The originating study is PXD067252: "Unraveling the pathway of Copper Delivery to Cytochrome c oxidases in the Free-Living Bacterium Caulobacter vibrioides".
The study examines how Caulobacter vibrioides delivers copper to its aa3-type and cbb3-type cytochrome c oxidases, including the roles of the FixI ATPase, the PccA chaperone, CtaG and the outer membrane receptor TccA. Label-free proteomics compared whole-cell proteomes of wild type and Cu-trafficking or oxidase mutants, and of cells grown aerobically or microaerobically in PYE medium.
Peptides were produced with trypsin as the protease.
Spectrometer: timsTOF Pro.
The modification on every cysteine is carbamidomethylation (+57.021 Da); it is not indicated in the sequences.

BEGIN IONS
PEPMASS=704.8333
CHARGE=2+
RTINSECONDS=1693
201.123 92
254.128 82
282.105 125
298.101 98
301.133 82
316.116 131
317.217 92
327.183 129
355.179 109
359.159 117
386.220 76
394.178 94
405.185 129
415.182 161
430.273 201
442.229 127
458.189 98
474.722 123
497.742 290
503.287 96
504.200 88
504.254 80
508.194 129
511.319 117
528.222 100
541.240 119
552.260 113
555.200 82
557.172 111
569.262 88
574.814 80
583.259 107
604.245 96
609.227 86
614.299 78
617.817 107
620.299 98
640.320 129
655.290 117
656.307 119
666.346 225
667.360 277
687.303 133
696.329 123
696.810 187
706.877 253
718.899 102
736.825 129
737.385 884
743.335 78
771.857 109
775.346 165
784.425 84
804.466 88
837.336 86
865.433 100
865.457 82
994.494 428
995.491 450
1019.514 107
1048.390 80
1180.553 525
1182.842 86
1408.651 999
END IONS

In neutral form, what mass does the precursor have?
By the relation M = (m/z − 1.00728) × 2, M is 1407.652 Da.

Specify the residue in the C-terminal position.
K, that is, lysine.

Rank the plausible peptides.
* VEN(deam)AEQAYADAVK (confidence 0.98)

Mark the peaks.
1408.651: precursor, 737.385: y7, 1180.553: y11, 995.491: y9 13C, 994.494: y9, 497.742: y9++, 666.346: y6, 415.182: b4, 316.116: EN(deam)A internal, 696.329: precursor-NH3++, 655.290: y12++, 865.433: y8, 298.101: EN(deam)A-H2O internal, 503.287: y5, 201.123: a2, 317.217: y3, 743.335: b7

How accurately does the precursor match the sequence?
The m/z calculates to 704.8332, so the error is +0.2 ppm.

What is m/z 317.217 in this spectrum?
Peak m/z 317.217 -> y3: the last 3 residues (AVK), charge 1+.

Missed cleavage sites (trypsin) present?
It has none.